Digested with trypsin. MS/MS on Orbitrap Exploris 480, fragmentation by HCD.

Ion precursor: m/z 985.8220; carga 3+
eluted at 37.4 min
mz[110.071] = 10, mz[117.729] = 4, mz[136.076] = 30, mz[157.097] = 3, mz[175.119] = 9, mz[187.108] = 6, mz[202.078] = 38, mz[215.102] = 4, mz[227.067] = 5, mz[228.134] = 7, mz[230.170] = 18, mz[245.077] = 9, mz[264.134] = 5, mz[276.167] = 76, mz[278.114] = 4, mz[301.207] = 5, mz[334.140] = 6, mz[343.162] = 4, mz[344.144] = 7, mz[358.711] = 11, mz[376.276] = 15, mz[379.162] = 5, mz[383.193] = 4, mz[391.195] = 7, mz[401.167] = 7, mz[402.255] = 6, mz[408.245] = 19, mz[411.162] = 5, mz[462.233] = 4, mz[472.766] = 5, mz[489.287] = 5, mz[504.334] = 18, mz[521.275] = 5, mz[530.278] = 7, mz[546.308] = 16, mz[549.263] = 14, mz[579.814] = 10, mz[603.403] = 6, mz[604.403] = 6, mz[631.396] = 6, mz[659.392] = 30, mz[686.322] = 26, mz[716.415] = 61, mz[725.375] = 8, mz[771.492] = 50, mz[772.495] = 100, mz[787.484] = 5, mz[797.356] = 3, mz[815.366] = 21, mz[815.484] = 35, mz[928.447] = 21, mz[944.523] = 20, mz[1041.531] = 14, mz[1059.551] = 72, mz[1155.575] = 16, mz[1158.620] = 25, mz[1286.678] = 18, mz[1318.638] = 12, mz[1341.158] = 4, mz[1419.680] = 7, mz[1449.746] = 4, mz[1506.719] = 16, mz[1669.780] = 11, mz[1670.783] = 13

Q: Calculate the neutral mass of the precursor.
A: Neutral mass = 3 × (m/z − 1.00728) = 2954.444 Da.

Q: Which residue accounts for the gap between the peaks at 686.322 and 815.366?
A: The difference is 129.044, which corresponds to glutamate (E), residue mass 129.043.

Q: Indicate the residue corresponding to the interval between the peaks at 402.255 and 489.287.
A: Difference 87.032, in line with serine (S) (residue mass 87.032).

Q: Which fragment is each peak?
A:
- 175.119: y1 +R
- 276.167: y2 +T
- 391.195: y3 +D
- 462.233: y4 +A
- 549.263: y5 +S
- 686.322: y6 +H
- 815.366: y7 +E
- 928.447: y8 +L
- 1041.531: y9 +L
- 521.275: y9^2+
- 1155.575: y10 +N
- 1318.638: y11 +Y
- 1419.680: y12 +T
- 1506.719: y13 +S
- 1669.780: y14 +Y
- 301.207: b1 +[TMT6plex]-A
- 402.255: b2 +T
- 489.287: b3 +S
- 546.308: b4 +G
- 659.392: b5 +L
- 716.415: b6 +G
- 815.484: b7 +V
- 944.523: b8 +E
- 1059.551: b9 +D
- 1158.620: b10 +V
- 1286.678: b11 +Q
- 1449.746: b12 +Y
- 797.356: y7-H2O
- 631.396: a5
- 787.484: a7
- 157.097: int(GV)
- 187.108: int(DV-CO)
- 215.102: int(DV)
- 227.067: int(ED-H2O)
- 228.134: int(VQ)
- 245.077: int(ED)
- 278.114: int(YN)
- 343.162: int(DVQ)
- 344.144: int(VED)
- 379.162: int(QYS)
- 401.167: int(GVED)
- 411.162: int(HSAD)
- 110.071: imm H
- 136.076: imm Y
- 230.170: intact tag
- 1670.783: y14 iso1

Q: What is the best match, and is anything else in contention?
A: [TMT6plex]-ATSGLGVEDVQYSTYNLLEHSADTR
Assignment confidence: 0.99

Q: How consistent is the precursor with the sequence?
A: The theoretical value, m/z 985.8226, yields a relative error of -0.6 ppm.

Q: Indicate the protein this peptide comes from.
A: ParA family protein (EU348_16860, A0A411DQW4, Chryseobacterium indologenes), residues 45 to 69 (other genes whose proteins hold it: 2).

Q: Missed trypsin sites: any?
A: Missed sites: 0.